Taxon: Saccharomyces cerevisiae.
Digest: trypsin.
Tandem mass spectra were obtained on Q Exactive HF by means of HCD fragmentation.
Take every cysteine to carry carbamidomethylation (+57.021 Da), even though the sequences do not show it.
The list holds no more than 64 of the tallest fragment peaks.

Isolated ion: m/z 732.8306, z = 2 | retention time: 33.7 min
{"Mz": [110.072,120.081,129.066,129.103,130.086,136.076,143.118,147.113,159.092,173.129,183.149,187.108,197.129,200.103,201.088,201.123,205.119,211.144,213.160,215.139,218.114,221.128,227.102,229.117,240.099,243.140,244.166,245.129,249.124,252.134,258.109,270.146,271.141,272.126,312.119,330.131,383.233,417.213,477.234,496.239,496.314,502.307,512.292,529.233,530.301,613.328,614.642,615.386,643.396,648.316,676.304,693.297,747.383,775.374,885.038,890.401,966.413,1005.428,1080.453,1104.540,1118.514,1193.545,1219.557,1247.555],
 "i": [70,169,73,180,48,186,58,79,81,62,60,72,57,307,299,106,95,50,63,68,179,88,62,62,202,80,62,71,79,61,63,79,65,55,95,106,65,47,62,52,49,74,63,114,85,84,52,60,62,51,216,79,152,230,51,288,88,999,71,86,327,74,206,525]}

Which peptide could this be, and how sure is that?
DREQFVDDLEQA [98%]

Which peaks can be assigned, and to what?
218.114 → y2
529.233 → b4
676.304 → b5
775.374 → b6
890.401 → b7
1005.428 → b8
1118.514 → b9
1247.555 → b10
200.103 → y2-H2O
201.088 → y2-NH3
330.131 → y3-NH3
747.383 → a6
1219.557 → a10
201.123 → internal DL-CO
229.117 → internal DL
240.099 → internal EQ-H2O
258.109 → internal EQ
120.081 → immonium F

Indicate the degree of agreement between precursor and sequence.
The m/z should be 732.8337 in theory, so the error is -4.2 ppm.

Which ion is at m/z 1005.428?
The annotation at m/z 1005.428 is b8, which stands for the first 8 residues (DREQFVDD), charge 1+.

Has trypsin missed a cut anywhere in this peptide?
The sequence shows 1: after R2.

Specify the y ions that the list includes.
y2.